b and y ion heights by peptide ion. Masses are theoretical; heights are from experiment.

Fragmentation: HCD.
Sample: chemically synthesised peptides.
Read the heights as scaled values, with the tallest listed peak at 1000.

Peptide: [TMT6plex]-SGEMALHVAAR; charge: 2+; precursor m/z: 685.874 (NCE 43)
BEGIN PEAKS
175.12 450 "y1"
246.16 50 "y2"
317.19 210 "y3"
374.22 110 "b2"
416.26 140 "y4"
478.25 400 "b7++"
503.27 290 "b3"
527.78 60 "y10++"
553.32 110 "y5"
563.30 40 "b9++"
634.31 360 "b4"
666.40 40 "y6"
705.34 930 "b5"
737.44 80 "y7"
818.43 1000 "b6"
868.48 120 "y8"
955.49 120 "b7"
1054.55 110 "y10"
END PEAKS

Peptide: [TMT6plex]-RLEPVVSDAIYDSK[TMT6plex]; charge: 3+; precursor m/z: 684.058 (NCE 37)
BEGIN PEAKS
314.70 90 "b3++"
363.23 70 "b4++"
376.28 100 "y1"
386.27 20 "b1"
412.76 150 "b5++"
462.30 140 "b6++"
463.31 480 "y2"
505.81 60 "b7++"
563.33 1000 "b8++"
578.33 350 "y3"
598.85 390 "b9++"
628.40 60 "b3"
655.39 50 "b10++"
741.40 460 "y4"
794.43 20 "b12++"
824.52 70 "b5"
854.48 90 "y5"
923.59 30 "b6"
925.52 50 "y6"
1010.62 10 "b7"
1040.55 20 "y7"
1125.65 180 "b8"
1127.58 40 "y8"
1196.68 100 "b9"
1309.77 20 "b10"
END PEAKS

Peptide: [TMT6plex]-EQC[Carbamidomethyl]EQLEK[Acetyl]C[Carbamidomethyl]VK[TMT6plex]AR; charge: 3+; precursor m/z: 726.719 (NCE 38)
BEGIN PEAKS
175.12 840 "y1"
246.16 260 "y2"
302.21 110 "y3++"
351.74 150 "y4++"
359.21 870 "b1"
487.27 660 "b2"
516.81 1000 "y6++"
581.33 240 "y7++"
603.41 210 "y3"
637.88 120 "y8++"
647.30 430 "b3"
701.91 360 "y9++"
766.43 170 "y10++"
776.34 670 "b4"
846.44 300 "y11++"
862.51 430 "y5"
904.40 990 "b5"
910.47 360 "y12++"
967.00 270 "b11++"
1002.52 600 "b12++"
1017.49 350 "b6"
1032.62 410 "y6"
1146.53 520 "b7"
1161.66 470 "y7"
1274.75 120 "y8"
END PEAKS

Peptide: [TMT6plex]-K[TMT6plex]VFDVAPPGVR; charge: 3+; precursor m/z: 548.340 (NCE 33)
BEGIN PEAKS
175.12 220 "y1"
263.16 70 "y5++"
294.22 100 "b1++"
343.75 160 "b2++"
417.29 140 "b3++"
428.26 80 "y4"
474.80 1000 "b4++"
524.33 330 "b5++"
525.31 290 "y5"
559.85 700 "b6++"
587.43 20 "b1"
596.35 150 "y6"
608.38 70 "b7++"
685.42 220 "b9++"
695.42 320 "y7"
734.95 100 "b10++"
810.45 100 "y8"
948.59 20 "b4"
957.52 60 "y9"
1047.66 20 "b5"
1056.58 40 "y10"
1118.70 90 "b6"
END PEAKS

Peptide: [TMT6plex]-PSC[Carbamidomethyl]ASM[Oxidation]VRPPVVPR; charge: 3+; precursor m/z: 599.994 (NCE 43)
BEGIN PEAKS
175.12 650 "y1"
272.17 310 "y2"
284.18 100 "y5++"
332.71 170 "y6++"
371.24 70 "y3"
410.76 40 "y7++"
414.26 90 "b2"
460.30 150 "y8++"
470.31 50 "y4"
567.36 270 "y5"
567.78 70 "b8++"
574.29 160 "b3"
645.32 170 "b4"
664.41 1000 "y6"
732.35 180 "b5"
879.39 20 "b6"
END PEAKS

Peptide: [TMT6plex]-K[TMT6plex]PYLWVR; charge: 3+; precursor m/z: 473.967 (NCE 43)
BEGIN PEAKS
175.12 1000 "y1"
274.19 110 "y2"
294.22 330 "b1++"
342.74 60 "b2++"
417.24 20 "y6++"
424.28 690 "b3++"
460.27 120 "y3"
480.82 440 "b4++"
573.35 110 "y4"
573.86 60 "b5++"
587.43 100 "b1"
623.39 20 "b6++"
736.41 70 "y5"
833.47 370 "y6"
847.54 30 "b3"
960.63 20 "b4"
END PEAKS

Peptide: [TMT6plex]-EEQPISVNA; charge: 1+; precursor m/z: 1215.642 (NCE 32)
BEGIN PEAKS
204.10 30 "y2"
359.21 160 "b1"
488.26 450 "b2"
600.34 110 "y6"
616.31 1000 "b3"
713.37 200 "b4"
826.45 430 "b5"
913.48 480 "b6"
1012.55 190 "b7"
1126.59 120 "b8"
END PEAKS

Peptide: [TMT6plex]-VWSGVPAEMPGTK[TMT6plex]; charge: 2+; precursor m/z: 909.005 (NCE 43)
BEGIN PEAKS
329.24 1000 "b1"
376.28 290 "y1"
515.32 290 "b2"
534.34 100 "y3"
602.35 300 "b3"
631.40 910 "y4"
659.37 640 "b4"
758.44 250 "b5"
762.44 140 "y5"
891.48 30 "y6"
926.53 30 "b7"
962.52 20 "y7"
1055.57 50 "b8"
1059.57 130 "y8"
END PEAKS

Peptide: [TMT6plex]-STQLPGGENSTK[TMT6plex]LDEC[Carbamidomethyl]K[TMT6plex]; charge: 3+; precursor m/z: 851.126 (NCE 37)
BEGIN PEAKS
317.20 210 "b1"
376.28 130 "y1"
418.25 230 "b2"
536.31 180 "y2"
546.31 1000 "b3"
625.86 60 "y6++"
659.39 660 "b4"
665.35 380 "y3"
676.39 50 "y7++"
719.90 70 "y8++"
756.45 20 "b5"
776.92 100 "y9++"
780.38 190 "y4"
813.47 40 "b6"
829.96 80 "b12++"
841.45 30 "y10++"
869.96 60 "y11++"
886.50 30 "b13++"
893.46 160 "y5"
898.47 60 "y12++"
944.01 140 "b14++"
946.99 590 "y13++"
999.53 50 "b8"
1003.54 90 "y14++"
1008.54 30 "b15++"
1067.56 20 "y15++"
1088.55 10 "b16++"
1113.57 60 "b9"
1118.09 20 "y16++"
1200.61 20 "b10"
1250.72 30 "y6"
1301.65 10 "b11"
1351.77 20 "y7"
1438.80 10 "y8"
1552.84 10 "y9"
1892.98 40 "y13"
END PEAKS

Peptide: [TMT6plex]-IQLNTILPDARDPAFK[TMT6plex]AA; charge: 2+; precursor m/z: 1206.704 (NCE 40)
BEGIN PEAKS
343.25 850 "b1"
471.31 1000 "b2"
518.35 220 "y3"
584.40 320 "b3"
588.34 80 "y9++"
665.42 150 "y4"
698.44 440 "b4"
790.45 70 "b12++"
799.49 530 "b5"
833.51 710 "y6"
912.57 310 "b6"
948.54 80 "y7"
1025.66 210 "b7"
1104.64 100 "y8"
1175.67 600 "y9"
1387.75 90 "y11"
1579.90 40 "b12"
END PEAKS

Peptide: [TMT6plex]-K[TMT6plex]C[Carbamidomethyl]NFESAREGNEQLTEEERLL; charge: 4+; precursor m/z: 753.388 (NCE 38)
BEGIN PEAKS
132.10 130 "y1"
245.19 87 "y2"
294.22 217 "b1++"
374.23 87 "b2++"
401.29 435 "y3"
431.25 348 "b3++"
484.60 130 "b8+++"
504.79 174 "b4++"
530.33 1000 "y4"
569.31 522 "b5++"
584.63 174 "b11+++"
587.43 174 "b1"
612.83 261 "b6++"
627.65 652 "b12+++"
648.34 348 "b7++"
659.37 391 "y5"
670.34 696 "b13+++"
708.03 348 "b14+++"
717.35 87 "y18+++"
741.71 304 "b15+++"
784.73 348 "b16+++"
788.41 348 "y6"
827.74 130 "b17+++"
870.76 130 "b18+++"
889.46 739 "y7"
940.97 174 "b12++"
1002.55 435 "y8"
1005.00 261 "b13++"
1061.54 87 "b14++"
1212.56 130 "y20++"
END PEAKS

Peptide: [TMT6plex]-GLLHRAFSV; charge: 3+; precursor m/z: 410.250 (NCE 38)
BEGIN PEAKS
118.09 330 "y1"
205.12 170 "y2"
287.19 460 "b1"
325.71 90 "b4++"
358.70 30 "y6++"
400.28 1000 "b2"
403.76 770 "b5++"
439.28 270 "b6++"
512.82 170 "b7++"
513.36 380 "b3"
556.33 50 "b8++"
579.32 100 "y5"
650.42 70 "b4"
716.38 100 "y6"
END PEAKS